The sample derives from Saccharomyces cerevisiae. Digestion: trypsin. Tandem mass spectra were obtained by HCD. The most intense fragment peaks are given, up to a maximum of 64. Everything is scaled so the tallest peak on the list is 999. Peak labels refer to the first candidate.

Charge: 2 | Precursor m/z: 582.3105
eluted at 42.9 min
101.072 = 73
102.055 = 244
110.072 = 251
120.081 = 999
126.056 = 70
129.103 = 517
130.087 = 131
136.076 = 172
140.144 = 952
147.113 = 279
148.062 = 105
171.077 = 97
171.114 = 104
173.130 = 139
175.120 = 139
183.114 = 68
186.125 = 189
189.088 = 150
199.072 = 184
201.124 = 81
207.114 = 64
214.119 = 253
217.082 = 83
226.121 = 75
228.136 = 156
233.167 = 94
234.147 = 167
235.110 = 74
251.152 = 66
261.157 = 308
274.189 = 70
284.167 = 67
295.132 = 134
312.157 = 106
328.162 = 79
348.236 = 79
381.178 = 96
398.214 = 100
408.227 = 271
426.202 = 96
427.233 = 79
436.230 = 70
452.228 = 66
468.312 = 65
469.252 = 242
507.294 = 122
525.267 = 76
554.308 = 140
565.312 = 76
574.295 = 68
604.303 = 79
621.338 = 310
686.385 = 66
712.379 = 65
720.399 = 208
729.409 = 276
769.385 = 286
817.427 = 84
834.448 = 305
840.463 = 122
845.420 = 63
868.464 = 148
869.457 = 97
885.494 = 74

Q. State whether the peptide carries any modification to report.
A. No.

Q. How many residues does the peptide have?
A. The peptide is 10 residues long.

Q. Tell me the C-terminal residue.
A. Lysine, symbol K.

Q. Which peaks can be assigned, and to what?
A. immonium F = 120.081; y1-H2O = 129.103; y5 = 621.338; y2 = 261.157; y7 = 834.448; y1 = 147.113; y3 = 408.227; a1 = 102.055; y6 = 720.399; b2-H2O = 199.072; a2 = 189.088; y1-NH3 = 130.087; y4 = 507.294; b3-H2O = 312.157; b4-H2O = 426.202; y7-NH3 = 817.427; b2 = 217.082; y5-NH3 = 604.303; int(NVN) = 328.162; int(NVNV) = 427.233; b5-H2O = 525.267

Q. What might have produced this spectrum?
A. ESINVNVFNK
Match probability: 0.99
Competing matches: none close

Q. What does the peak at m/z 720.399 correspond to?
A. m/z 720.399 = y6; the last 6 residues (VNVFNK), charge 1+.

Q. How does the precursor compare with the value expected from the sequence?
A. From the calculated m/z, 582.3064, an error of +7.0 ppm follows.

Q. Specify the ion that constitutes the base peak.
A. m/z 120.081 is assigned as immonium F, that is, the immonium ion of phenylalanine.